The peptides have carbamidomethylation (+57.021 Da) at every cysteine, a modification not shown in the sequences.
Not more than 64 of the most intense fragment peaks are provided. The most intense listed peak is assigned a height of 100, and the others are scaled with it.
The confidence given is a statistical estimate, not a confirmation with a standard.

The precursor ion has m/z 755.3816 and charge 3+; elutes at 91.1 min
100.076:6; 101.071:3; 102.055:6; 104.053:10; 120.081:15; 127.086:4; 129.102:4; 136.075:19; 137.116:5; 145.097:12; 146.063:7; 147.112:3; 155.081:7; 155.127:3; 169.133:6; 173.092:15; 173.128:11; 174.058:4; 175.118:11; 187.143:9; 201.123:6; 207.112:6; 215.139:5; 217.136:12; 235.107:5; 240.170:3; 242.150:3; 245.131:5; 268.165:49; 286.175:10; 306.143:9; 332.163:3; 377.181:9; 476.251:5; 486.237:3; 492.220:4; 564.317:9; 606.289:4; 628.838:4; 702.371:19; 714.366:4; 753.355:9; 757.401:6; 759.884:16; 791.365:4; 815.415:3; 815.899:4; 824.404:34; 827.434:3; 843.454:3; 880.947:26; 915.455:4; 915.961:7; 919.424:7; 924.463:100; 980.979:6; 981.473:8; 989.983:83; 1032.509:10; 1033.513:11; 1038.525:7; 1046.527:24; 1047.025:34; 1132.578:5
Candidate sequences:
- ATIMSLEDFEQRLNQAIER 99%
Modified residues: none
Monoisotopic mass: 2263.1267 Da
Precursor error: -1.6 ppm
Bond coverage: 9 of 18
Protein: Nuclear distribution protein nudE homolog 1 (NDE1, Q9NXR1)
Location: 130-148
Protein's organism: Homo sapiens
Order not shown by the fragments: A1-T2, M4-S5, Q11-E18
Annotation: imm Q (101.071), imm E (102.055), imm M (104.053), imm F (120.081), a2 (145.097), b2-H2O (155.081), b2 (173.092), int. SL-CO (173.128), y1 (175.118), int. TI-CO (187.143), int. SL (201.123), int. TI (215.139), int. IM-CO (217.136), int. IM (245.131), b3-H2O (268.165), b3 (286.175), int. IMS (332.163), b5-H2O (486.237), y9 2+ (564.317), y10 2+ (628.838), y11 2+ (702.371), y12 2+ (759.884), b14-H2O 2+ (815.899), y13 2+ (824.404), y14 2+ (880.947), y16-NH3 2+ (981.473), y16 2+ (989.983), y17 2+ (1046.527), y17 2+ M+1 (1047.025)

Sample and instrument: Sample organism: Homo sapiens. Experimental condition: extract: whole proteome; method: triplex SILAC (light/medium/heavy), basic reversed-phase fractionation, Q Exactive; silac mix: light lenalidomide 1 uM, medium lenalidomide 10 uM, heavy DMSO; fraction: 16. The protease here was trypsin. Acquired with HCD fragmentation.